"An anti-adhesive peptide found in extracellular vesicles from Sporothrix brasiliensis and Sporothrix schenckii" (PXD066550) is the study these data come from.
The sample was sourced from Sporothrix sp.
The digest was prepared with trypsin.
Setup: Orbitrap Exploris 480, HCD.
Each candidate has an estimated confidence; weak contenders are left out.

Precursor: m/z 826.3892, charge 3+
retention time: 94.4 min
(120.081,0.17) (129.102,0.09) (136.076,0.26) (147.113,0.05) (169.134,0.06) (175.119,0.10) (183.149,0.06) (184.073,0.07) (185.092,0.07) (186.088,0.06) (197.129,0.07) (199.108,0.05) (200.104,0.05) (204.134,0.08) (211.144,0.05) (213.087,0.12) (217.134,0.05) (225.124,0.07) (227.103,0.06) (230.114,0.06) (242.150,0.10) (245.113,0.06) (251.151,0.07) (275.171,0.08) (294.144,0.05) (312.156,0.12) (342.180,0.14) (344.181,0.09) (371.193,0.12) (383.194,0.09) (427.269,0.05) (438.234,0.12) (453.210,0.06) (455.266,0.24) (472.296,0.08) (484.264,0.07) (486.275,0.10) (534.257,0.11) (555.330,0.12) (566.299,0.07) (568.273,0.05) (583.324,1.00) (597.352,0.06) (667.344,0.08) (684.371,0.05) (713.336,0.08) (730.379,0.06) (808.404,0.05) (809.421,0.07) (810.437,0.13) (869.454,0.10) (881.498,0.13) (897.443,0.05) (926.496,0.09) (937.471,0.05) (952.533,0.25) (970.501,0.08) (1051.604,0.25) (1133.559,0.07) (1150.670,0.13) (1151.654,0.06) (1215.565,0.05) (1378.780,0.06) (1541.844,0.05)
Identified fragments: y1 = 147.113, y2 = 204.134, y3 = 275.171, y4 = 438.234, y6 = 684.371, y8 = 869.454, y9 = 970.501, y10 = 1133.559, b2 = 251.151, b6 = 713.336, b8 = 897.443, y1-H2O = 129.102, y6-NH3 = 667.344, b7-H2O = 808.404, immonium F = 120.081, immonium Y = 136.076
Sequence: LHTETMIANEGM[Oxidation]YTGQFVYAGK (prob. 98%)
Modifications: oxidation on M12; Cleavages seen: 11 of 21; Measured neutral mass: 2476.146 Da; Order not fixed by the main ion series: L1-H2, T3-M6, I7-A8, N9-M12, G15-Q16, F17-V18